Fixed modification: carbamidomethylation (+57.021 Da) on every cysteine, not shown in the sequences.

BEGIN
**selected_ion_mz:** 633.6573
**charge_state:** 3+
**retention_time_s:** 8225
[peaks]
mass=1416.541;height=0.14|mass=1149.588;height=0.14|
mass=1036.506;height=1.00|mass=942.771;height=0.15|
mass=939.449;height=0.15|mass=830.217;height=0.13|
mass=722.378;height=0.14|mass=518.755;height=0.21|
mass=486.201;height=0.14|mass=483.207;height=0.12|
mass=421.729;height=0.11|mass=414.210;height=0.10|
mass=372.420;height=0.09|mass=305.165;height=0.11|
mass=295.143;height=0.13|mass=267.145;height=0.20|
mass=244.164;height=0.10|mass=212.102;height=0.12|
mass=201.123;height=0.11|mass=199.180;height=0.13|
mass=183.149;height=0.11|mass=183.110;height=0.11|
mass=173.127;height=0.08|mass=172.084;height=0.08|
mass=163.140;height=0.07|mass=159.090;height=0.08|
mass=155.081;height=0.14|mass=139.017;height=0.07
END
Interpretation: GPGMFFILPCLDEFKK (0.90)
PTMs: only the fixed ones | Elemental formula: C90H135N19O22S2 | Calculated monoisotopic mass: 1897.9470 Da | Matched intensity: 53% | Observed mass: 1897.950 Da | Order not shown by the fragments: G1-P2, M4-I7, C10-K16
Matched peaks: b2 155.081; b3 212.102; int FF-28 267.145; int FF 295.143; int PCLD 486.201; y8^2+ 518.755; y7 939.449; y8 1036.506; y9 1149.588

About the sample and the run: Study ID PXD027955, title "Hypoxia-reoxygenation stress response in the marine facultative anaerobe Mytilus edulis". Sample: Mytilus edulis. Sample conditions: material: digestive gland mitochondria; extract: phosphoprotein enrichment; treatment: normoxic control. enzyme=trypsin. Instrument = Q Exactive.